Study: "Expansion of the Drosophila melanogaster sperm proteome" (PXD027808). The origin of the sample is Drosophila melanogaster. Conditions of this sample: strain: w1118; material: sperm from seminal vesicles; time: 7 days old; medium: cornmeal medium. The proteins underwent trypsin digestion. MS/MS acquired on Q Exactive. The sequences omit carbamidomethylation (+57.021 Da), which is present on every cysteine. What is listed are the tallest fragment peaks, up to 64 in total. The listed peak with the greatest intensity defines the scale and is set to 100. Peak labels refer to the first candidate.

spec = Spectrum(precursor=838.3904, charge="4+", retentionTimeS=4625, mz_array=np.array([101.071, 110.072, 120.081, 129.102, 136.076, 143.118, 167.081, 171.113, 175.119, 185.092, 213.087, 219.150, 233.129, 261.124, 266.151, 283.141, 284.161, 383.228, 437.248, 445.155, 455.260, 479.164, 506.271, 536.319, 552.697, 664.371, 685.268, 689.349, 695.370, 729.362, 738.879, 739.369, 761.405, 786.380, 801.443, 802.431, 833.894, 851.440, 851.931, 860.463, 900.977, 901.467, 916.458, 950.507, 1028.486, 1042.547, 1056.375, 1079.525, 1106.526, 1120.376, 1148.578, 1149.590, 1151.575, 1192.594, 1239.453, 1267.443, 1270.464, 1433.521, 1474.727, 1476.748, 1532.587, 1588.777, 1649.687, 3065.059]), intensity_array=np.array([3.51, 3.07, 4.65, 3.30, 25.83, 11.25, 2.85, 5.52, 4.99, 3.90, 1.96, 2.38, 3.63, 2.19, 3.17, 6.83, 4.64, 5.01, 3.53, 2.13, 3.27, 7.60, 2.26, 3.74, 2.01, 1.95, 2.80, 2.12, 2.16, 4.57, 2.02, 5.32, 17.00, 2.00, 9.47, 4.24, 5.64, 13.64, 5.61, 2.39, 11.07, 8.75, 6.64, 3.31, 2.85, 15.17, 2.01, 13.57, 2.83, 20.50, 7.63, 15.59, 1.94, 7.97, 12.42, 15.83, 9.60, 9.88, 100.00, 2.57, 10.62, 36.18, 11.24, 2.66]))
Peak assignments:
ion	m/z
immonium Q	101.071
immonium H	110.072
immonium F	120.081
immonium Y	136.076
PS-H2O internal	167.081
y1	175.119
PS internal	185.092
PD internal	213.087
a2	233.129
b2	261.124
PSV-H2O internal	266.151
PGQ internal	283.141
PSV internal	284.161
PSVV internal	383.228
y3	437.248
y4	536.319
y5	664.371
y11^2+	689.349
y18^3+	695.370
y12-NH3^2+	729.362
y13-NH3^2+	786.380
y6	801.443
precursor-H2O^4+	833.894
y14^2+	851.440
y15^2+	900.977
y7	916.458
y16^2+	950.507
y18^2+	1042.547
y8	1079.525
b9	1120.376
y9	1192.594
a10	1239.453
b10	1267.443
b12-H2O	1433.521
y12	1474.727
b13-H2O	1532.587
y13	1588.777
b14	1649.687
Call: YPDAM[Oxidation]NHCDFPSVVLNPGQLYDHQVVYR (confident, 99%)
Calculated monoisotopic mass: 3349.5285 Da
Precursor error: +1.2 ppm
Explained intensity: 75%
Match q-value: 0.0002
From protein: Aldose 1-epimerase (Galml1, Q8MR63)
Location: 332-359
Species: Drosophila melanogaster
Observed mass: 3349.532 Da